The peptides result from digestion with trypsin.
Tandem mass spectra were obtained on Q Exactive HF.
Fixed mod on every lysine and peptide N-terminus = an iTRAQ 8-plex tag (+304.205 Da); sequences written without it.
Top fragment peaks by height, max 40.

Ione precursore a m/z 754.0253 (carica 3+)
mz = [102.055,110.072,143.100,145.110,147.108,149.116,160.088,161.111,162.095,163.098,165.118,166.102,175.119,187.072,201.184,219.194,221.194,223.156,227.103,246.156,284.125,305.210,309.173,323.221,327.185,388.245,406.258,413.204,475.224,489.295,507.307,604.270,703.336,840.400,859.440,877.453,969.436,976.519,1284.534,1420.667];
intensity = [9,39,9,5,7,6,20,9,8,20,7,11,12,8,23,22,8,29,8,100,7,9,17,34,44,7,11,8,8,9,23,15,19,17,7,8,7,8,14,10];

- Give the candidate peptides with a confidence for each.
  TTPEGSVGEEEHVENDAR, probability 0.99

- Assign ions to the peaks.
  102.06 imm. E; 110.07 imm. H; 175.12 y1; 187.07 internal-EG; 227.10 internal-PE; 246.16 y2; 284.13 internal-PEG; 305.21 whole tag; 406.26 b1; 475.22 y4; 489.30 b2-H2O; 507.31 b2; 604.27 y5; 703.34 y6; 840.40 y7; 859.44 b6-H2O; 877.45 b6; 969.44 y8; 976.52 b7; 1284.53 y11; 1420.67 b11